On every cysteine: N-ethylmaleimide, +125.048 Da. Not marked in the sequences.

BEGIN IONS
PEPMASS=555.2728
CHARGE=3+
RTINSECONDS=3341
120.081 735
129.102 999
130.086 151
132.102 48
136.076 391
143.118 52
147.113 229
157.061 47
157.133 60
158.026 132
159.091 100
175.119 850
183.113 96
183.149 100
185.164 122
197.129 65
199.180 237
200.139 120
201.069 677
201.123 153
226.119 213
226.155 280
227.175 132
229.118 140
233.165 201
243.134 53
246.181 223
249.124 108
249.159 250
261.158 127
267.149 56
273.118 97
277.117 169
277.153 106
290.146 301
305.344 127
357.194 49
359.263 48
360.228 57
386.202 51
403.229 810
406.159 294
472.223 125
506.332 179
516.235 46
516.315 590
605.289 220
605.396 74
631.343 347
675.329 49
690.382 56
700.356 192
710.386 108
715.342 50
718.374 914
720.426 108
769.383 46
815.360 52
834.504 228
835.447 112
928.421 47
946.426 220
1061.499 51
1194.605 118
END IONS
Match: AKFEELCSDLLDR
ID confidence: weak
Close rivals: AKFEELCSDLIDR - weak
I/L variants: identical fragment masses.
Marked peaks, taking the likeliest candidate: 120.081 Imm-F | 175.119 y1 | 183.113 b2-NH3 | 199.180 LL-CO internal | 200.139 b2 | 201.123 DL-CO internal | 227.175 LL internal | 229.118 DL internal | 243.134 EL internal | 249.124 FE-CO internal | 273.118 y2-NH3 | 277.117 FE internal | 290.146 y2 | 386.202 y3-NH3 | 403.229 y3 | 406.159 FEE internal | 516.315 y4 | 605.289 b5 | 631.343 y5 | 690.382 a6 | 700.356 b6-H2O | 718.374 b6 | 928.421 b7-H2O | 946.426 b7

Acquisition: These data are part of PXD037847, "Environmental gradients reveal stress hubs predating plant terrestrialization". Recorded for this sample: organism: Mesotaenium endlicherianum; medium: Woods Hole medium; time: 23 days growth; setting: 22 °C, 70-80 µmol photons m-2 s-1. The protease here was trypsin. Measured on Q Exactive HF (HCD).